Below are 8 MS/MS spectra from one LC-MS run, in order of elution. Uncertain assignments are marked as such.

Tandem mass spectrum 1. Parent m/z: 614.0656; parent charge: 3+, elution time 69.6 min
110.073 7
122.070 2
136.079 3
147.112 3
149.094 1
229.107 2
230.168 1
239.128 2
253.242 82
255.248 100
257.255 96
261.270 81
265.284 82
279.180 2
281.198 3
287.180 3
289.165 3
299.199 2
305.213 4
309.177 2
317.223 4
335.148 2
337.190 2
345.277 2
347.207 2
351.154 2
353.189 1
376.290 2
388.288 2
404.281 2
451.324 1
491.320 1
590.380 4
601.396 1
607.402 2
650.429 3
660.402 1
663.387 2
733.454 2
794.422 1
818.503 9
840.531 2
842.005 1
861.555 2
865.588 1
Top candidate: (tmtpro)-VSVK(tmtpro)PAQAK(tmtpro)
Reliability: 90%
Precursor error: -0.8 ppm
Neutral mass: 1839.175 Da
Identified fragments:
110.073 7 none
122.070 2 none
136.079 3 none
147.112 3 none
149.094 1 none
229.107 2 none
230.168 1 none
239.128 2 none
253.242 82 none
255.248 100 none
257.255 96 none
261.270 81 none
265.284 82 none
279.180 2 none
281.198 3 none
287.180 3 none
289.165 3 none
299.199 2 none
305.213 4 whole tag
309.177 2 none
317.223 4 none
335.148 2 none
337.190 2 none
345.277 2 none
347.207 2 none
351.154 2 none
353.189 1 none
376.290 2 a1
388.288 2 none
404.281 2 b1
451.324 1 y1
491.320 1 b2
590.380 4 b3
601.396 1 none
607.402 2 none
650.429 3 none
660.402 1 none
663.387 2 none
733.454 2 none
794.422 1 none
818.503 9 y5
840.531 2 none
842.005 1 none
861.555 2 none
865.588 1 none

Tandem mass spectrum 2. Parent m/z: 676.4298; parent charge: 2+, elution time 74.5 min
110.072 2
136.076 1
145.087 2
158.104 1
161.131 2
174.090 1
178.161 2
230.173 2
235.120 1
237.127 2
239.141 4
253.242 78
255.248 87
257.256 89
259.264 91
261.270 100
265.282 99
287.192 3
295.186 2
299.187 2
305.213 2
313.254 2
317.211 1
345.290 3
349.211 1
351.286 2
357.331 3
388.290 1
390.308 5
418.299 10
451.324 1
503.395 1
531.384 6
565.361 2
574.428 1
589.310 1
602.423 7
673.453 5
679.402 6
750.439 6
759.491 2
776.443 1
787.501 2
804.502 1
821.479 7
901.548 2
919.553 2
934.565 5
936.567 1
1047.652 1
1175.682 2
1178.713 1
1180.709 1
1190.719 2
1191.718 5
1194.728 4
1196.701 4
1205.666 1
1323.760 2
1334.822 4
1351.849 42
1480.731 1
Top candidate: (tmtpro)-IIAANNK(tmtpro)
Reliability: 90%
Precursor error: -2.2 ppm
Neutral mass: 1350.845 Da
Identified fragments:
110.072 2 none
136.076 1 none
145.087 2 none
158.104 1 none
161.131 2 none
174.090 1 none
178.161 2 none
230.173 2 none
235.120 1 none
237.127 2 none
239.141 4 none
253.242 78 none
255.248 87 none
257.256 89 none
259.264 91 none
261.270 100 none
265.282 99 none
287.192 3 none
295.186 2 none
299.187 2 none
305.213 2 whole tag
313.254 2 none
317.211 1 none
345.290 3 none
349.211 1 none
351.286 2 none
357.331 3 none
388.290 1 none
390.308 5 a1
418.299 10 b1
451.324 1 y1
503.395 1 a2
531.384 6 b2
565.361 2 y2
574.428 1 a3
589.310 1 none
602.423 7 b3
673.453 5 b4
679.402 6 y3
750.439 6 y4
759.491 2 none
776.443 1 none
787.501 2 b5
804.502 1 none
821.479 7 y5
901.548 2 b6
919.553 2 none
934.565 5 y6
936.567 1 none
1047.652 1 none
1175.682 2 none
1178.713 1 none
1180.709 1 none
1190.719 2 none
1191.718 5 none
1194.728 4 none
1196.701 4 none
1205.666 1 none
1323.760 2 none
1334.822 4 none
1351.849 42 precursor
1480.731 1 none

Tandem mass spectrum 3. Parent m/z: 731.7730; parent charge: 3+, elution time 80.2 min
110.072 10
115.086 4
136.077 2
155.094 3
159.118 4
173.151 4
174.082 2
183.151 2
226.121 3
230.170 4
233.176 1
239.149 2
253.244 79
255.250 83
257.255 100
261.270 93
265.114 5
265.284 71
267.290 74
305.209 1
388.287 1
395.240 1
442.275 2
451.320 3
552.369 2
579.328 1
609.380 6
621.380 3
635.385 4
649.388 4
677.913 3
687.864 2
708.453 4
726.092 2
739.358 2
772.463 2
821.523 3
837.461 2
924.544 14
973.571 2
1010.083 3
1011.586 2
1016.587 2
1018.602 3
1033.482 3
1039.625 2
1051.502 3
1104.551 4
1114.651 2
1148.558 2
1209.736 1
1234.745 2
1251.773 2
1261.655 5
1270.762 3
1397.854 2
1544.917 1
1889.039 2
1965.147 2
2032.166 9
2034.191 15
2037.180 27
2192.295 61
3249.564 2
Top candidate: (tmtpro)-GTSVSTK(tmtpro)PQFTK(tmtpro)
Reliability: 90%
Precursor error: -0.7 ppm
Neutral mass: 2192.297 Da
Identified fragments:
110.072 10 none
115.086 4 none
136.077 2 none
155.094 3 none
159.118 4 none
173.151 4 none
174.082 2 none
183.151 2 none
226.121 3 none
230.170 4 none
233.176 1 none
239.149 2 none
253.244 79 none
255.250 83 none
257.255 100 none
261.270 93 none
265.114 5 none
265.284 71 none
267.290 74 none
305.209 1 none
388.287 1 none
395.240 1 none
442.275 2 none
451.320 3 y1
552.369 2 y2
579.328 1 none
609.380 6 none
621.380 3 none
635.385 4 b7^2
649.388 4 b4
677.913 3 none
687.864 2 none
708.453 4 none
726.092 2 precursor-NH3^3
739.358 2 none
772.463 2 none
821.523 3 none
837.461 2 b6
924.544 14 y5
973.571 2 none
1010.083 3 none
1011.586 2 none
1016.587 2 none
1018.602 3 none
1033.482 3 none
1039.625 2 none
1051.502 3 none
1104.551 4 none
1114.651 2 none
1148.558 2 none
1209.736 1 none
1234.745 2 none
1251.773 2 none
1261.655 5 none
1270.762 3 none
1397.854 2 none
1544.917 1 y8
1889.039 2 none
1965.147 2 none
2032.166 9 none
2034.191 15 none
2037.180 27 none
2192.295 61 none
3249.564 2 none

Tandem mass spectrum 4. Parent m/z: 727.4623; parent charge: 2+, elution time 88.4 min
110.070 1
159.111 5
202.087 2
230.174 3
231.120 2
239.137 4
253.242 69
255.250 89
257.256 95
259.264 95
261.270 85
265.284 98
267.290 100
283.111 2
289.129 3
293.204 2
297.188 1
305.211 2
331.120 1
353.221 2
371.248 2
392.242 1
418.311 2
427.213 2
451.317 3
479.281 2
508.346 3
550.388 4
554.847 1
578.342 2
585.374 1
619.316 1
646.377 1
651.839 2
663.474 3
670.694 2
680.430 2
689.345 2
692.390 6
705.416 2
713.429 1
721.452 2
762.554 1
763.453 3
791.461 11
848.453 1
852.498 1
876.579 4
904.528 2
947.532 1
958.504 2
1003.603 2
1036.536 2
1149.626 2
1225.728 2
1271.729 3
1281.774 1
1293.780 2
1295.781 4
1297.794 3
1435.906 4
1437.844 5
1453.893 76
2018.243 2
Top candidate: (tmtpro)-SSVNVIVK(tmtpro)
Reliability: 90%
Precursor error: -4.2 ppm
Neutral mass: 1452.910 Da
Identified fragments:
110.070 1 none
159.111 5 none
202.087 2 none
230.174 3 none
231.120 2 none
239.137 4 none
253.242 69 none
255.250 89 none
257.256 95 none
259.264 95 none
261.270 85 none
265.284 98 none
267.290 100 none
283.111 2 none
289.129 3 none
293.204 2 none
297.188 1 none
305.211 2 whole tag
331.120 1 none
353.221 2 none
371.248 2 none
392.242 1 b1
418.311 2 none
427.213 2 none
451.317 3 y1
479.281 2 b2
508.346 3 none
550.388 4 y2
554.847 1 none
578.342 2 b3
585.374 1 none
619.316 1 none
646.377 1 none
651.839 2 none
663.474 3 y3
670.694 2 none
680.430 2 none
689.345 2 none
692.390 6 b4
705.416 2 none
713.429 1 none
721.452 2 none
762.554 1 y4
763.453 3 none
791.461 11 b5
848.453 1 none
852.498 1 none
876.579 4 y5
904.528 2 b6
947.532 1 none
958.504 2 none
1003.603 2 b7
1036.536 2 none
1149.626 2 none
1225.728 2 none
1271.729 3 none
1281.774 1 none
1293.780 2 none
1295.781 4 none
1297.794 3 none
1435.906 4 none
1437.844 5 none
1453.893 76 none
2018.243 2 none

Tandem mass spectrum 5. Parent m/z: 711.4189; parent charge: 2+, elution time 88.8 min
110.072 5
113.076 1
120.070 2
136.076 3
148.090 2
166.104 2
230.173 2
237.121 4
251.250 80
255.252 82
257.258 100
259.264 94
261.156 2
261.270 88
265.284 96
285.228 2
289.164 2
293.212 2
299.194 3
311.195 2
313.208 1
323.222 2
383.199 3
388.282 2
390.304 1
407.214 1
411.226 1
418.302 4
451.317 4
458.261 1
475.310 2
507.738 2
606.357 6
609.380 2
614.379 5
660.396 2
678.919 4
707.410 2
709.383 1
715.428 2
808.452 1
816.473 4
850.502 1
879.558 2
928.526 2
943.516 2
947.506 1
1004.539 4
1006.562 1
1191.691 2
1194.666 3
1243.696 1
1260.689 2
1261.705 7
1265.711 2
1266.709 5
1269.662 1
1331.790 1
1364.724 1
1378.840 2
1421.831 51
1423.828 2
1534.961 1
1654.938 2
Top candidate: (tmtpro)-IGMTTYK(tmtpro)
Reliability: 90%
Precursor error: -0.9 ppm
Neutral mass: 1420.823 Da
Identified fragments:
110.072 5 none
113.076 1 none
120.070 2 none
136.076 3 imm(Y)
148.090 2 none
166.104 2 none
230.173 2 none
237.121 4 none
251.250 80 none
255.252 82 none
257.258 100 none
259.264 94 none
261.156 2 none
261.270 88 none
265.284 96 none
285.228 2 none
289.164 2 none
293.212 2 none
299.194 3 none
311.195 2 none
313.208 1 none
323.222 2 none
383.199 3 none
388.282 2 none
390.304 1 a1
407.214 1 none
411.226 1 none
418.302 4 b1
451.317 4 y1
458.261 1 none
475.310 2 none
507.738 2 none
606.357 6 b3
609.380 2 none
614.379 5 y2
660.396 2 none
678.919 4 none
707.410 2 b4
709.383 1 none
715.428 2 y3
808.452 1 b5
816.473 4 y4
850.502 1 none
879.558 2 none
928.526 2 none
943.516 2 none
947.506 1 y5
1004.539 4 y6
1006.562 1 none
1191.691 2 none
1194.666 3 none
1243.696 1 none
1260.689 2 none
1261.705 7 none
1265.711 2 none
1266.709 5 none
1269.662 1 none
1331.790 1 none
1364.724 1 none
1378.840 2 none
1421.831 51 precursor
1423.828 2 none
1534.961 1 none
1654.938 2 none

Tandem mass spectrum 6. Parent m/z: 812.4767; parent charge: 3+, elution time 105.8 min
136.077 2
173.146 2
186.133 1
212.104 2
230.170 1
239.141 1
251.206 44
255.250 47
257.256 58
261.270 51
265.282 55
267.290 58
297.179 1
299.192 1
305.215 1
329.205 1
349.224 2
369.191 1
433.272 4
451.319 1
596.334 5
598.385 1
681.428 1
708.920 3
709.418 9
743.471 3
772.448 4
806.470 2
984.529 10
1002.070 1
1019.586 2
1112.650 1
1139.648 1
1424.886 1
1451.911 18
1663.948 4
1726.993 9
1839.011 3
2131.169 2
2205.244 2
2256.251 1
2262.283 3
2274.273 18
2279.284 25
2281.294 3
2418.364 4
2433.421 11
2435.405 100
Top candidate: (tmtpro)-QYLPNVK(tmtpro)PDSSFK(tmtpro)
Reliability: 90%
Precursor error: +1.7 ppm
Neutral mass: 2434.408 Da
Identified fragments:
136.077 2 imm(Y)
173.146 2 none
186.133 1 none
212.104 2 none
230.170 1 none
239.141 1 none
251.206 44 none
255.250 47 none
257.256 58 none
261.270 51 none
265.282 55 none
267.290 58 none
297.179 1 none
299.192 1 none
305.215 1 whole tag
329.205 1 none
349.224 2 none
369.191 1 none
433.272 4 b1
451.319 1 y1
596.334 5 b2
598.385 1 y2
681.428 1 a3
708.920 3 y7^2
709.418 9 b3
743.471 3 none
772.448 4 y4
806.470 2 b4
984.529 10 y6
1002.070 1 y12^2
1019.586 2 b6
1112.650 1 none
1139.648 1 none
1424.886 1 none
1451.911 18 none
1663.948 4 b9
1726.993 9 y10
1839.011 3 none
2131.169 2 none
2205.244 2 none
2256.251 1 none
2262.283 3 none
2274.273 18 none
2279.284 25 none
2281.294 3 none
2418.364 4 none
2433.421 11 none
2435.405 100 precursor

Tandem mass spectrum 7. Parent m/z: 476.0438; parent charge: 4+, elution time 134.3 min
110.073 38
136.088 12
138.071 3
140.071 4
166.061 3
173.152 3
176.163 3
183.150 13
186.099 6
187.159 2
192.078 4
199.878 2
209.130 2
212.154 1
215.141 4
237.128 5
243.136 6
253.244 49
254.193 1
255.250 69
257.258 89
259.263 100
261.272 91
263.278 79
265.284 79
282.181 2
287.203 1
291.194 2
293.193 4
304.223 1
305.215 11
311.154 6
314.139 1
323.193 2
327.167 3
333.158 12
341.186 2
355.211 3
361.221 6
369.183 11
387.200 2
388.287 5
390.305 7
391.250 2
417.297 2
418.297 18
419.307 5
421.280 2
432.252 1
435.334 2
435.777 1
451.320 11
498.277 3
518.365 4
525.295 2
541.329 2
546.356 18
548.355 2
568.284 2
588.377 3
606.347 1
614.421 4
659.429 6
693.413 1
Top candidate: (tmtpro)-LQILEMPLAHK(tmtpro)
Reliability: 55%
Neutral mass: 1900.146 Da
Identified fragments:
110.073 38 imm(H)
136.088 12 none
138.071 3 none
140.071 4 none
166.061 3 none
173.152 3 none
176.163 3 none
183.150 13 none
186.099 6 none
187.159 2 none
192.078 4 none
199.878 2 none
209.130 2 none
212.154 1 none
215.141 4 none
237.128 5 none
243.136 6 none
253.244 49 none
254.193 1 none
255.250 69 none
257.258 89 none
259.263 100 none
261.272 91 none
263.278 79 none
265.284 79 none
282.181 2 none
287.203 1 none
291.194 2 none
293.193 4 none
304.223 1 none
305.215 11 whole tag
311.154 6 none
314.139 1 none
323.193 2 none
327.167 3 none
333.158 12 none
341.186 2 none
355.211 3 none
361.221 6 none
369.183 11 none
387.200 2 none
388.287 5 none
390.305 7 a1
391.250 2 none
417.297 2 none
418.297 18 b1
419.307 5 none
421.280 2 none
432.252 1 none
435.334 2 none
435.777 1 none
451.320 11 y1
498.277 3 none
518.365 4 a2
525.295 2 none
541.329 2 none
546.356 18 b2
548.355 2 none
568.284 2 none
588.377 3 y2
606.347 1 none
614.421 4 none
659.429 6 none
693.413 1 none

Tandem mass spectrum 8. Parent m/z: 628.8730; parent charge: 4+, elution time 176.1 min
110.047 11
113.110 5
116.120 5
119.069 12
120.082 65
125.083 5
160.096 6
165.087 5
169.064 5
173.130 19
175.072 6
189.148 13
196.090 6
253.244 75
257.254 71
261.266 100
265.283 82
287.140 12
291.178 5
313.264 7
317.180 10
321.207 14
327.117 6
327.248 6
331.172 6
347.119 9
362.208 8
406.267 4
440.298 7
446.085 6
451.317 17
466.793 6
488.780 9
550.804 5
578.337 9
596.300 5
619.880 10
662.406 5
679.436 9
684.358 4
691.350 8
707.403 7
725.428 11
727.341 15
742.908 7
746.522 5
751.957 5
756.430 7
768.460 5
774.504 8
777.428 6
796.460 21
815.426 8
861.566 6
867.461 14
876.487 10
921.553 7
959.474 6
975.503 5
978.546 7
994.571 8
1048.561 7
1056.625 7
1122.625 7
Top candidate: (tmtpro)-TATFAISILQQIELDLK(tmtpro)
Reliability: 90%
Precursor error: -7.2 ppm
Neutral mass: 2511.463 Da
Identified fragments:
110.047 11 none
113.110 5 none
116.120 5 none
119.069 12 none
120.082 65 imm(F)
125.083 5 none
160.096 6 none
165.087 5 none
169.064 5 none
173.130 19 none
175.072 6 none
189.148 13 none
196.090 6 none
253.244 75 none
257.254 71 none
261.266 100 none
265.283 82 none
287.140 12 none
291.178 5 none
313.264 7 none
317.180 10 none
321.207 14 none
327.117 6 none
327.248 6 none
331.172 6 none
347.119 9 none
362.208 8 none
406.267 4 b1
440.298 7 none
446.085 6 none
451.317 17 y1
466.793 6 none
488.780 9 none
550.804 5 none
578.337 9 b3
596.300 5 none
619.880 10 none
662.406 5 y3-NH3
679.436 9 y3
684.358 4 none
691.350 8 none
707.403 7 b4-H2O
725.428 11 b4
727.341 15 none
742.908 7 none
746.522 5 none
751.957 5 none
756.430 7 none
768.460 5 a5
774.504 8 y4-H2O
777.428 6 none
796.460 21 b5
815.426 8 none
861.566 6 none
867.461 14 none
876.487 10 none
921.553 7 y5
959.474 6 none
975.503 5 none
978.546 7 b7-H2O
994.571 8 none
1048.561 7 none
1056.625 7 none
1122.625 7 none

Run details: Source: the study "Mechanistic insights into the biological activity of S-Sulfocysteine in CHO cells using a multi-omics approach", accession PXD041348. Material from Cricetulus griseus was analysed. Recorded for this sample: run type: fraction series; strain: CHO-K1 GS; material: cells; extract: tryptic peptides, high pH reversed-phase fraction; fraction: fraction 4. The protease used was trypsin. Note that the instrument was timsTOF Pro.